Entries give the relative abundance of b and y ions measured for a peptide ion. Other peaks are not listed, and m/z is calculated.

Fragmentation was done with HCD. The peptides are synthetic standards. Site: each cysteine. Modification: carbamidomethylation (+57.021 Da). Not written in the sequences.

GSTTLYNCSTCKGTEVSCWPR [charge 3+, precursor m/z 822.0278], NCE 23
272.1717 [5] y2,
460.2402 [5] b5,
610.2980 [8] y10^2+,
623.3035 [6] b6,
705.3137 [9] y5,
740.8372 [7] y12^2+,
784.3532 [10] y13^2+,
804.3821 [29] y6,
864.3685 [17] y14^2+,
921.3900 [49] y15^2+,
1002.9217 [100] y16^2+,
1003.9163 [53] b18^2+,
1034.4724 [4] y8,
1059.4637 [34] y17^2+,
1091.4939 [6] y9,
1109.9875 [20] y18^2+,
1160.5114 [7] y19^2+

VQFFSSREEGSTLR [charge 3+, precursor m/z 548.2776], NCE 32
175.1190 [4] y1,
228.1343 [15] b2,
375.2027 [1] b3,
517.7649 [3] y9^2+,
533.3042 [4] y5,
561.2809 [13] y10^2+,
634.8151 [25] y11^2+,
662.3468 [1] y6,
708.3493 [100] y12^2+,
772.3786 [15] y13^2+,
791.3893 [1] y7

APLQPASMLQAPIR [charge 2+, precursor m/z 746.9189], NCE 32
169.0972 [16] b2,
175.1190 [2] y1,
282.1812 [9] b3,
385.2558 [4] y3,
410.2398 [12] b4,
456.2929 [3] y4,
542.3026 [3] y10^2+,
578.3297 [1] b6,
584.3515 [4] y5,
697.4355 [5] y6,
711.4003 [1] y13^2+,
828.4760 [3] y7,
915.5081 [7] y8,
986.5452 [7] y9,
1083.5979 [100] y10,
1211.6565 [8] y11,
1324.7406 [7] y12

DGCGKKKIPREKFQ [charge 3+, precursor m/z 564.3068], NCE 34
147.0764 [100] y1,
173.0557 [6] b2,
294.1448 [12] y2,
333.0863 [13] b3,
387.7000 [13] b7^2+,
402.7218 [19] y6^2+,
444.2420 [26] b8^2+,
459.2638 [11] y7^2+,
523.3113 [14] y8^2+,
587.3588 [25] y9^2+,
679.9170 [45] y11^2+,
699.3878 [41] b12^2+,
759.9323 [14] y12^2+,
772.9219 [45] b13^2+,
774.3927 [12] b7,
804.4363 [59] y6

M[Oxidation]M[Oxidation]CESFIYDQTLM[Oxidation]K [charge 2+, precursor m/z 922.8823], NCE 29
147.1128 [12] y1,
294.1482 [60] y2,
295.0781 [100] b2,
407.2323 [29] y3,
455.1087 [28] b3,
508.2799 [32] y4,
584.1513 [36] b4,
636.3385 [32] y5,
671.1833 [19] b5,
751.3655 [45] y6,
775.8469 [2] y12^2+,
818.2518 [12] b6,
914.4288 [87] y7,
931.3358 [15] b7,
1027.5128 [41] y8,
1094.3992 [5] b8,
1174.5813 [27] y9,
1209.4261 [3] b9,
1261.6133 [32] y10,
1337.4846 [2] b10,
1390.6559 [18] y11,
1550.6865 [22] y12

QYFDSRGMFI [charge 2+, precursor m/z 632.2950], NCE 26
132.1019 [27] y1,
279.1703 [36] y2,
292.1292 [20] b2,
486.7340 [7] y8^2+,
566.7477 [13] b9^2+,
710.3654 [32] y6,
825.3923 [48] y7,
972.4608 [100] y8,
985.4196 [8] b8,
1135.5240 [15] y9

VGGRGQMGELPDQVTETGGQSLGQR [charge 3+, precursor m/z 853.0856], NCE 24
175.1190 [7] y1,
303.1775 [4] y2,
360.1990 [30] y3,
370.2197 [2] b4,
427.2412 [1] b5,
436.7058 [11] b9^2+,
452.2358 [8] y9^2+,
473.2831 [11] y4,
493.2478 [11] b10^2+,
516.7571 [3] y10^2+,
541.7742 [4] b11^2+,
555.2997 [6] b6,
560.3151 [22] y5,
567.2809 [10] y11^2+,
599.2877 [7] b12^2+,
616.8151 [2] y12^2+,
663.3170 [56] b13^2+,
680.8444 [4] y13^2+,
686.3403 [11] b7,
688.3737 [8] y6,
712.8512 [53] b14^2+,
743.3617 [4] b8,
745.3951 [28] y7,
763.3750 [18] b15^2+,
786.8843 [53] y15^2+,
802.4166 [74] y8,
827.8963 [14] b16^2+,
843.4263 [13] y16^2+,
872.4043 [36] b9,
878.4202 [12] b17^2+,
903.4643 [60] y9,
906.9309 [4] b18^2+,
935.4416 [2] b19^2+,
936.4583 [2] y18^2+,
985.4884 [100] b10,
999.4709 [5] b20^2+,
1032.5068 [30] y10,
1042.9869 [1] b21^2+,
1099.5289 [2] b22^2+,
1133.5546 [72] y11,
1197.5681 [9] b12,
1232.6229 [13] y12,
1325.6267 [7] b13,
1360.6815 [3] y13,
1424.6951 [11] b14,
1475.7085 [2] y14,
1525.7428 [1] b15,
1572.7612 [8] y15,
1654.7854 [1] b16

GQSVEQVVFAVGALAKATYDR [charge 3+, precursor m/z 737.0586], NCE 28
175.1190 [7] y1,
186.0873 [47] b2,
273.1194 [22] b3,
290.1459 [1] y2,
372.1878 [6] b4,
377.1981 [1] y6^2+,
412.7167 [1] y7^2+,
453.2092 [1] y3,
469.2587 [1] y8^2+,
501.2303 [3] b5,
504.7773 [1] y9^2+,
533.2880 [8] y10^2+,
554.2569 [3] y4,
582.8222 [7] y11^2+,
618.3408 [12] y12^2+,
625.2940 [7] y5,
629.2889 [2] b6,
691.8750 [36] y13^2+,
728.3574 [5] b7,
741.4092 [68] y14^2+,
753.3890 [7] y6,
790.9434 [45] y15^2+,
824.4261 [11] y7,
827.4258 [2] b8,
854.9727 [56] y16^2+,
919.4940 [100] y17^2+,
937.5101 [6] y8,
960.5149 [2] b19^2+,
969.0282 [38] y18^2+,
1008.5472 [4] y9,
1012.5442 [92] y19^2+,
1065.5687 [19] y10,
1164.6372 [8] y11,
1235.6743 [8] y12,
1382.7427 [9] y13,
1481.8110 [4] y14

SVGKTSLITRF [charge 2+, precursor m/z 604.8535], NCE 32
166.0863 [7] y1,
187.1077 [11] b2,
244.1292 [2] b3,
322.1874 [3] y2,
372.2242 [3] b4,
423.2350 [8] y3,
473.2718 [7] b5,
483.2926 [9] y8^2+,
511.8033 [23] y9^2+,
522.3140 [4] b10^2+,
536.3191 [15] y4,
560.3038 [2] b6,
561.3375 [5] y10^2+,
649.4032 [13] y5,
673.3879 [2] b7,
736.4352 [41] y6,
786.4720 [1] b8,
837.4828 [100] y7,
965.5778 [5] y8,
1022.5993 [51] y9

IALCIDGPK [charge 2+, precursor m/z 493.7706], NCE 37
147.1128 [23] y1,
185.1284 [46] b2,
244.1656 [22] y2,
301.1870 [100] y3,
401.7100 [3] y7^2+,
416.2140 [35] y4,
529.2980 [32] y5,
689.3287 [63] y6,
802.4128 [56] y7,
873.4499 [53] y8

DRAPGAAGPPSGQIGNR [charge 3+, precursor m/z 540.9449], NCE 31
175.1190 [2] y1,
249.1270 [1] b5^2+,
272.1353 [2] b2,
284.6455 [2] b6^2+,
289.1619 [1] y2,
320.1641 [8] b7^2+,
343.1725 [2] b3,
346.1833 [9] y3,
348.6748 [10] b8^2+,
397.2012 [4] b9^2+,
414.7198 [11] y8^2+,
445.7276 [1] b10^2+,
459.2674 [6] y4,
463.2462 [62] y9^2+,
489.2436 [1] b11^2+,
491.7569 [3] y10^2+,
497.2467 [3] b5,
517.7543 [1] b12^2+,
568.2838 [17] b6,
581.7836 [1] b13^2+,
587.3260 [3] y5,
638.3256 [1] b14^2+,
639.3209 [16] b7,
639.8311 [1] y14^2+,
644.3475 [11] y6,
696.3423 [100] b8,
731.3795 [16] y7,
793.3951 [2] b9,
828.4323 [80] y8,
925.4850 [7] y9,
977.4799 [1] b11,
982.5065 [4] y10,
1034.5013 [1] b12,
1053.5436 [1] y11,
1162.5599 [1] b13

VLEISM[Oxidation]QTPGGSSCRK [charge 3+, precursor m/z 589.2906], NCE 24
147.1128 [10] y1,
213.1598 [36] b2,
342.2024 [16] b3,
424.7058 [9] y8^2+,
475.2296 [5] y9^2+,
539.2589 [9] y10^2+,
612.7766 [8] y11^2+,
637.3086 [5] y5,
656.2927 [44] y12^2+,
694.3301 [10] y6,
712.8347 [44] y13^2+,
777.3560 [100] y14^2+,
833.8980 [16] y15^2+,
848.4043 [16] y8

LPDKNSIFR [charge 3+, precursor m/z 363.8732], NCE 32
175.1190 [66] y1,
211.1441 [11] b2,
218.1394 [1] y3^2+,
322.1874 [88] y2,
382.7243 [17] y6^2+,
435.2714 [21] y3,
440.2378 [14] y7^2+,
488.7642 [18] y8^2+,
522.3035 [72] y4,
636.3464 [100] y5,
655.3409 [2] b6,
764.4413 [49] y6,
879.4683 [56] y7

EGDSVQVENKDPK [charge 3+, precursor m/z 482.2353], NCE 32
147.1128 [10] y1,
187.0713 [1] b2,
244.1656 [100] y2,
302.0983 [1] b3,
415.2243 [1] y7^2+,
479.2536 [4] y8^2+,
487.2875 [1] y4,
528.7878 [4] y9^2+,
572.3038 [3] y10^2+,
601.3304 [2] y5,
629.8173 [2] y11^2+,
658.3281 [1] y12^2+,
730.3730 [4] y6,
829.4414 [5] y7,
957.5000 [2] y8